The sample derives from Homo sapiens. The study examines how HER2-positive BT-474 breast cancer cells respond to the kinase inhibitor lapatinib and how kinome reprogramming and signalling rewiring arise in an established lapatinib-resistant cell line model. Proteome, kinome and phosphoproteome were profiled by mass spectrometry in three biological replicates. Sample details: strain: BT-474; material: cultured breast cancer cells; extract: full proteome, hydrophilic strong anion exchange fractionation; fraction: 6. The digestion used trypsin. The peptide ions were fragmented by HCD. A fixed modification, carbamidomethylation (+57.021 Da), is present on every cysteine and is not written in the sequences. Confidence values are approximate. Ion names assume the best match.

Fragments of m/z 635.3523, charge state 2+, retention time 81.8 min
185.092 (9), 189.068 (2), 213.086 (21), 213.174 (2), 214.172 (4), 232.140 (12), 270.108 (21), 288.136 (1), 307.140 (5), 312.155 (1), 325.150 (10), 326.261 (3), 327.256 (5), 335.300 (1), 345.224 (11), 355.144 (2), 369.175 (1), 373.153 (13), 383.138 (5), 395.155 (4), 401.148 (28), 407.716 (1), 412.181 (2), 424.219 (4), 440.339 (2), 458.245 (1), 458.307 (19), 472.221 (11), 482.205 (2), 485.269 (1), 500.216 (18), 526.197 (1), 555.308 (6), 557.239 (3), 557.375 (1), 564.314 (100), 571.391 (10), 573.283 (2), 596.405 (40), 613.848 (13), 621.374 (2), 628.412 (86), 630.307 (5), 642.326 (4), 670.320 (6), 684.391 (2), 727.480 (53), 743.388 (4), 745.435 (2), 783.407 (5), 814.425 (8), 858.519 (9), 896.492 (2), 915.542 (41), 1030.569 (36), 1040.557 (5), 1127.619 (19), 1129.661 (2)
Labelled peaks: 232.140: y(2) +GR | 345.224: y(3) +I | 458.307: y(4) +I | 571.391: y(5) +L | 628.412: y(6) +G | 727.480: y(7) +V | 858.519: y(8) +M | 915.542: y(9) +G | 1030.569: y(10) +D | 1127.619: y(11) +P | 564.314: y(11)^2 | 412.181: b(4) | 555.308: y(11)-H2O^2 | 185.092: PD-CO internal | 189.068: GM internal | 213.086: PD internal | 270.108: PDG internal | 288.136: GMV internal | 401.148: PDGM internal | 500.216: PDGMV internal | 557.239: PDGMVG internal
Proposed peptides: {"[Carbamyl]-VPDGMVGLIIGR": 0.99}
Mods: carbamylation on the N-terminus; Calculated mass: 1268.6911 Da; Share of listed intensity explained: 73%; Bond coverage: 10 of 11; Source protein: Far upstream element-binding protein 2 (KHSRP, Q92945); Position in protein: 151-162; Species: Homo sapiens; Observed mass: 1268.690 Da